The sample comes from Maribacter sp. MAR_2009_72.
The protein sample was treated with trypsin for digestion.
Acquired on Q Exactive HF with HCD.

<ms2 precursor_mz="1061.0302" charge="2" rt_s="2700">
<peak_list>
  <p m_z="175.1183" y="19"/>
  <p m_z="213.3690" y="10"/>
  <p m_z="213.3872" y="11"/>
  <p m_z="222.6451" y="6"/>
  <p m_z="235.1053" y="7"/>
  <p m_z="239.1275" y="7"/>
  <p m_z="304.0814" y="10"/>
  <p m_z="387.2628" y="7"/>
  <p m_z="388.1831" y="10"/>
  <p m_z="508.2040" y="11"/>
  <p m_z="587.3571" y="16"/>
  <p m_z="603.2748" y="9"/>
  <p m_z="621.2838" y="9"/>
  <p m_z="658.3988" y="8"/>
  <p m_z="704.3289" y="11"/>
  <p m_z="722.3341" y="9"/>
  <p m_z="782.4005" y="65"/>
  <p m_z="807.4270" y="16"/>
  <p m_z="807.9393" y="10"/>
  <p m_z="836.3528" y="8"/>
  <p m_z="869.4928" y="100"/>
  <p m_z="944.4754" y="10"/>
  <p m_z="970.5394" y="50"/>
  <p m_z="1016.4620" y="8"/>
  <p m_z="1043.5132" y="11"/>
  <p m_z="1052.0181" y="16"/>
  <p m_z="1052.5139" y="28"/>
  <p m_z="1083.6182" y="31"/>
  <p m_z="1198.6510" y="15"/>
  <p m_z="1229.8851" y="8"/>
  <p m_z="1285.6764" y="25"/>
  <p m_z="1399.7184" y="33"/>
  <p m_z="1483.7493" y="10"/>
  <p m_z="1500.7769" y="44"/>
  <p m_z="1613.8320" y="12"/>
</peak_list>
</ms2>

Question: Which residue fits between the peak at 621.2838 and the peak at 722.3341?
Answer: That is a gap of 101.0503, so it matches threonine (T) (residue mass 101.0477).

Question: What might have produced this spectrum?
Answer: FSGTDLTNSDITPNAGLNRK, 99%

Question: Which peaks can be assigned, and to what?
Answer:
869.49 y8
970.54 y9
1500.78 y14
1399.72 y13
1083.62 y10
1052.51 p-NH3++
1285.68 y12
807.43 y15++
587.36 y5
1052.02 p-H2O++
1198.65 y11
1613.83 y15
508.20 b5
704.33 b7-H2O
1483.75 y14-NH3
603.27 b6-H2O
621.28 b6
722.33 b7
658.40 y6
235.11 b2

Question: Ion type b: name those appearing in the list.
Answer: b2, b5, b6 and b7.